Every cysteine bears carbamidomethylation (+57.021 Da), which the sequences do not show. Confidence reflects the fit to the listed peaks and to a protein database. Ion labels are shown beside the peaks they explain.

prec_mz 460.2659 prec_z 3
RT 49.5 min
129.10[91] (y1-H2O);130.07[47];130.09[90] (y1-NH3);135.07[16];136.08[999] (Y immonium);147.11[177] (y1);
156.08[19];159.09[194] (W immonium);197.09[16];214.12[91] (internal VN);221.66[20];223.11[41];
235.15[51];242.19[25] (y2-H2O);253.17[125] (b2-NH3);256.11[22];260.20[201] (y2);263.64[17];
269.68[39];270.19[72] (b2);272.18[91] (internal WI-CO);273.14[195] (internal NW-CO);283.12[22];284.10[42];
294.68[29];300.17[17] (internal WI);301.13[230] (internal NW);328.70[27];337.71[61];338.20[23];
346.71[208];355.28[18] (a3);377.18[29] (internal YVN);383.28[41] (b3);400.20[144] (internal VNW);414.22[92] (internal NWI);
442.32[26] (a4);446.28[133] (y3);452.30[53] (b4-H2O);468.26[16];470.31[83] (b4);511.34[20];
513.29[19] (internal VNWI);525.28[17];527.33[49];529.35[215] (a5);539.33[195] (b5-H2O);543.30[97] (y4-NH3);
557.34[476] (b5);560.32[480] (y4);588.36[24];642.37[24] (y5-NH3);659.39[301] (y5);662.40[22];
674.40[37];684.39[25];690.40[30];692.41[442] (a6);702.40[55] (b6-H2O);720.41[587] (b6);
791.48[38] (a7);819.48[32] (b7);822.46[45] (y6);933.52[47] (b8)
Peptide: LRISSYVNWIK, 99%
Mods: none
Formula: C65H103N17O16
Mass error: -0.7 ppm
Backbone bonds with an ion: 9 of 10
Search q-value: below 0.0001

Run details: Digestion enzyme: trypsin. Precursors were fragmented using HCD; instrument: Orbitrap Exploris 480.